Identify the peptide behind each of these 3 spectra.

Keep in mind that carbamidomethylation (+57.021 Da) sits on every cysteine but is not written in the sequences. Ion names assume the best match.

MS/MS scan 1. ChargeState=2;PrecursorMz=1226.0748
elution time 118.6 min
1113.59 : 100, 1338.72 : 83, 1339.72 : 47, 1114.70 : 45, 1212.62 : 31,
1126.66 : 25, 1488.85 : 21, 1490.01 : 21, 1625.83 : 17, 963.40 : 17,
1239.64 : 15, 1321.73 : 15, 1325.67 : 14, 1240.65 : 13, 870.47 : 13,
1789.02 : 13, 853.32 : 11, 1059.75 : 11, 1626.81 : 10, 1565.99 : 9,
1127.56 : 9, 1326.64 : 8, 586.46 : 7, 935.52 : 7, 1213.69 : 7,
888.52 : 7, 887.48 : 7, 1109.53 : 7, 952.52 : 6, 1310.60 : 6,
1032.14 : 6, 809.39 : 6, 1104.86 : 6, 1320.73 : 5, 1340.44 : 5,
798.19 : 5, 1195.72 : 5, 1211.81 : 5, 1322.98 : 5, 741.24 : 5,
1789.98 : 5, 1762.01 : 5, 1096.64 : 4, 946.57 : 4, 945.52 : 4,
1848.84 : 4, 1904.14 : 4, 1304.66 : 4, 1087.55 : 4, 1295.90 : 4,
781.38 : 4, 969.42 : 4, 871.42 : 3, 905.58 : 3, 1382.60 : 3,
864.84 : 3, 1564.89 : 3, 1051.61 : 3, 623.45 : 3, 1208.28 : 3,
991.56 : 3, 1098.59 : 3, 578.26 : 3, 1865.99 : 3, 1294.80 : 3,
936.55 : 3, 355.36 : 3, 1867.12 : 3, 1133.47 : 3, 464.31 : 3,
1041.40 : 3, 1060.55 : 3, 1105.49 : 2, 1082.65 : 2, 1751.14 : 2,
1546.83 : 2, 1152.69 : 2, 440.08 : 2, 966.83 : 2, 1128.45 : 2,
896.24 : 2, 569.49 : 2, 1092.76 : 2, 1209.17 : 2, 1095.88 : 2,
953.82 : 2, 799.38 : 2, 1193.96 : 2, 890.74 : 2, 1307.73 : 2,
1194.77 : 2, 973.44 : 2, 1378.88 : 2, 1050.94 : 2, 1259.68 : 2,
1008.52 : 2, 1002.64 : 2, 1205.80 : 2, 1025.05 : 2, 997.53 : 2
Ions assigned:
y(9) 1113.59
b(10) 1338.72
b(10) isotope 1339.72
y(9) isotope 1114.70
y(10) 1212.62
b(8) 1126.66
y(12) 1488.85
y(12) isotope 1490.01
y(13) 1625.83
b(7) 963.40
b(9) 1239.64
b(10)-NH3 1321.73
y(11) 1325.67
b(9) isotope 1240.65
y(7)-NH3 870.47
y(14) 1789.02
y(17) 2+ 1059.75
y(13) isotope 1626.81
b(8) isotope 1127.56
y(11) isotope 1326.64
y(5) 586.46
a(7) 935.52
y(10) isotope 1213.69
y(7) 887.48
b(8)-NH3 1109.53
b(6)-NH3 809.39
b(10)-H2O 1320.73
y(10)-NH3 1195.72
y(14) isotope 1789.98
y(9)-NH3 1096.64
b(7)-NH3 946.57
b(7)-H2O 945.52
b(14)-NH3 1848.84
y(7)-NH3 isotope 871.42
b(12) 1564.89
a(8) 1098.59
b(14) 1865.99
y(3)-H2O 355.36
b(14) isotope 1867.12
b(12)-H2O 1546.83
y(11)-H2O 1307.73
Leading candidate: WFNTNYHYIVPEWDNVEPK
How sure: firm
Elemental formula: C117H155N27O32; Backbone bonds with an ion: 9 of 18; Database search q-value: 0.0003; From protein: 5-methyltetrahydropteroyltriglutamate--homocysteine methyltransferase (metE, A6QE38); Residues whose order the peaks leave open: W1-F2, N3-N5, P11-E12, W13-D14, N15-K19

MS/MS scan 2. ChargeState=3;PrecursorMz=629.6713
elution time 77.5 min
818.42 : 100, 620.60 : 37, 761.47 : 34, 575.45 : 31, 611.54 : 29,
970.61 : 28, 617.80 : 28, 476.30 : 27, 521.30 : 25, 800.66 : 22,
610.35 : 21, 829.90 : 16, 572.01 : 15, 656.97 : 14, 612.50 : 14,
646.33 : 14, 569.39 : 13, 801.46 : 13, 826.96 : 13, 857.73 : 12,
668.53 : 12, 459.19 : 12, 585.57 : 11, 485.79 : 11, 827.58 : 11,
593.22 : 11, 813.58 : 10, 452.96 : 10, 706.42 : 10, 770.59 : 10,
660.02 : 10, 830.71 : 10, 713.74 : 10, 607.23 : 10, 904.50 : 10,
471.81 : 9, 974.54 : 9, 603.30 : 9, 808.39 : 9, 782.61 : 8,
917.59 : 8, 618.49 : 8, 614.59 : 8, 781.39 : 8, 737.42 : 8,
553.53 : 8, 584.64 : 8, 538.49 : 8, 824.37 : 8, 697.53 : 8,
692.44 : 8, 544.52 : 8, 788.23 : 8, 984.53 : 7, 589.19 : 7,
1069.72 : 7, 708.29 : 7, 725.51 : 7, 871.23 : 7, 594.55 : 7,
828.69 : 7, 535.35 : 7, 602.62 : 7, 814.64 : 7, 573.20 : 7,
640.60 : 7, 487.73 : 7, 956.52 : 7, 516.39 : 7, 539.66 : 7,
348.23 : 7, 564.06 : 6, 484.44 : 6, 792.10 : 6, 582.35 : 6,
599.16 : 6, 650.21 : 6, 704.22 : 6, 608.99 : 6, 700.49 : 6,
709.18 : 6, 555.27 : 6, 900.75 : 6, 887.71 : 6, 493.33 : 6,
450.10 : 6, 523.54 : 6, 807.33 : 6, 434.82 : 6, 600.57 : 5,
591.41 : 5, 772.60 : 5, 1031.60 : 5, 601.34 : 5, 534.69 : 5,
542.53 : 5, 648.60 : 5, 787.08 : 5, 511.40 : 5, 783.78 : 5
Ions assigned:
y(8) 818.42
y(7) 761.47
y(5) 575.45
b(9) 970.61
y(4) 476.30
y(12) 2+ 610.35
b(13) 2+ 656.97
y(6) 646.33
b(5) 569.39
b(6) 668.53
y(9) 2+ or y(4)-NH3 459.19
b(9) 2+ 485.79
b(16) 2+ 827.58
b(14) 2+ 706.42
b(15) 2+ 770.59
y(13) 2+ 660.02
y(10) 974.54
b(7) 782.61
y(9) 917.59
b(10) 1069.72
b(10) 2+ 535.35
y(3) 348.23
b(7) isotope 783.78
Leading candidate: IDKIVVNMGVGDAVQNSK
How sure: firm
Elemental formula: C80H139N23O27S; Backbone bonds with an ion: 12 of 17; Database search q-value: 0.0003; From protein: Large ribosomal subunit protein uL5 (rplE, A6QJ80); Residues whose order the peaks leave open: I1-V5, S17-K18

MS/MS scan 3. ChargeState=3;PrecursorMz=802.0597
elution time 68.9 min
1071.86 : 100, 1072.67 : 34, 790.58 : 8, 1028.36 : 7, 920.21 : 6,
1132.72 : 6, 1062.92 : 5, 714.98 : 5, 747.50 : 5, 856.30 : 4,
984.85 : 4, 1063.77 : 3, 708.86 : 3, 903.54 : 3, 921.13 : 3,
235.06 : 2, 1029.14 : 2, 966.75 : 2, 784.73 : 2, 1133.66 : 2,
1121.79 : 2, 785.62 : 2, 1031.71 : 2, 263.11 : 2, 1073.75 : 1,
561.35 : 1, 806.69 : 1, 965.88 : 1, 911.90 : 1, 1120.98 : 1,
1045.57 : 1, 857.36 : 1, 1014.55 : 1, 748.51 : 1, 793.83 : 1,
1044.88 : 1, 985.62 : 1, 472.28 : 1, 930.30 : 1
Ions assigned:
y(18) 2+ 1071.86
y(17) 2+ 1028.36
y(15) 2+ 920.21
y(18) 3+ 714.98
y(14) 2+ 856.30
y(16) 2+ 984.85
a(2) 235.06
Leading candidate: YVSSEQVSEEEINHEREVLK
How sure: good
Elemental formula: C102H162N28O39; Backbone bonds with an ion: 5 of 19; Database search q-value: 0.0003; From protein: Elongation factor Ts (tsf, A6QGF7); Residues whose order the peaks leave open: Y1-V2, V7-K20

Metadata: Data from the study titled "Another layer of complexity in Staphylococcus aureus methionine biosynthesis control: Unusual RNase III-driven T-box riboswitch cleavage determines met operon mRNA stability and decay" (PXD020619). In terms of species, the sample is from Staphylococcus aureus subsp. aureus str. Newman. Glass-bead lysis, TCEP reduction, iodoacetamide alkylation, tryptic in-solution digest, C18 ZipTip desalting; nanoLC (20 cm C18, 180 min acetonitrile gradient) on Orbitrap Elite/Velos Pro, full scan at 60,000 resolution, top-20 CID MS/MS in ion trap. The digest was prepared with trypsin. Fragmentation mode: CID. The fragment scans are low resolution (about ±0.5 m/z).